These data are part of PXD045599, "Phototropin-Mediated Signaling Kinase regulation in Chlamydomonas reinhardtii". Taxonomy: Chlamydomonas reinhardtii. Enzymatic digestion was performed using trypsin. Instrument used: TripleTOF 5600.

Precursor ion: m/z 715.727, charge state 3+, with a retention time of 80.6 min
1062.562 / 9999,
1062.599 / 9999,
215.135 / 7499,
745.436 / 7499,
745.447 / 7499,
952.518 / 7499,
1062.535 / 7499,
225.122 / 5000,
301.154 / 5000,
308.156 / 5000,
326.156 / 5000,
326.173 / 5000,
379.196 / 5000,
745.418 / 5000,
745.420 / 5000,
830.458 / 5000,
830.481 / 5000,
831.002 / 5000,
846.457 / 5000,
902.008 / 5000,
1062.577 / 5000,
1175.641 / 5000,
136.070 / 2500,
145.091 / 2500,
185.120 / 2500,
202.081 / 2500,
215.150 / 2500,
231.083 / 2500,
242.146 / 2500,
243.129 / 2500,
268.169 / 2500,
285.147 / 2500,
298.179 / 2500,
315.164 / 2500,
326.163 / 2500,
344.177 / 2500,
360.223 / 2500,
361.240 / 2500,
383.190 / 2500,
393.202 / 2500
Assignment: ELTAAGLSNLIDTTGNTIGKR
Confidence in the match: 0.90
Modified residues: none
Molecular formula: C90H157N27O33
Calculated mass: 2144.1437 Da
Share of listed intensity explained: 30%
Taxon: Chlamydomonas reinhardtii
Marked peaks: {"1062.562": "y10", "745.436": "y7", "952.518": "b10-H2O", "225.122": "b2-H2O", "301.154": "int. TAAG", "326.173": "b3-H2O", "830.458": "y16++", "1175.641": "y11", "344.177": "b3"}